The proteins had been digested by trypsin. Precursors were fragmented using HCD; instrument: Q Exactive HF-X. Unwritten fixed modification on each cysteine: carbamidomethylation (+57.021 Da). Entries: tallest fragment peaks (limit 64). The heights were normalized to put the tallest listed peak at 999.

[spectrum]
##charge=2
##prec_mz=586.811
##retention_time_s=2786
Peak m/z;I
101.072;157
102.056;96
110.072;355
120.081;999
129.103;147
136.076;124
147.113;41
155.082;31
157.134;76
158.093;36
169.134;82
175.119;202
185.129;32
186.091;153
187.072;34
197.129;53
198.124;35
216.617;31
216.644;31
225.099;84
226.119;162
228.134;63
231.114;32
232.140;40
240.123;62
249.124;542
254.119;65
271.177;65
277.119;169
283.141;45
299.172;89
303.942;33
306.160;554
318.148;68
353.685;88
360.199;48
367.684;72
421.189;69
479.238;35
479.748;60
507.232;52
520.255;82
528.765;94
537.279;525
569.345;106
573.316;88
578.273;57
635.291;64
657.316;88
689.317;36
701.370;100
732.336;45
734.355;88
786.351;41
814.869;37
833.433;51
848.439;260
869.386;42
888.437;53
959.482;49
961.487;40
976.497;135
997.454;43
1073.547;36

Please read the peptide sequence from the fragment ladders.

The precursor appears at m/z 586.811 with charge 2+; its neutral mass is 1171.607 Da.

The y-ion series, read from the C-terminus, with a start of 19.018 (water plus a proton):
y1 175.119: +156.101 = R
y2 232.140: +57.021 = G
y3 360.199: +128.059 = Q
y5 573.316: +213.117 = a gap (could be G + R, or N + V, in either order)
y6 701.370: +128.054 = Q
y7 848.439: +147.069 = F
y8 976.497: +128.058 = Q
y9 1073.547: +97.050 = P
The whole peptide (MH+) lies 99.07 above the last y ion, matching V

These singly charged ions give only part of the sequence: VPQFQ<213.117>QGR.

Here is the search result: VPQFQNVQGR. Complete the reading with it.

213.117: NV, 213.111 by calculation
Whole peptide: calculated 1171.610 Da, measured 1171.607.

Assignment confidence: confident
Annotation: {"120.081": "imm(F)", "537.279": "y9²⁺", "848.439": "y7", "175.119": "y1", "101.072": "imm(Q)", "976.497": "y8", "701.370": "y6", "528.765": "y9-NH3²⁺", "573.316": "y5", "169.134": "a2", "197.129": "b2", "360.199": "y3", "232.140": "y2", "1073.547": "y9", "158.093": "y1-NH3"}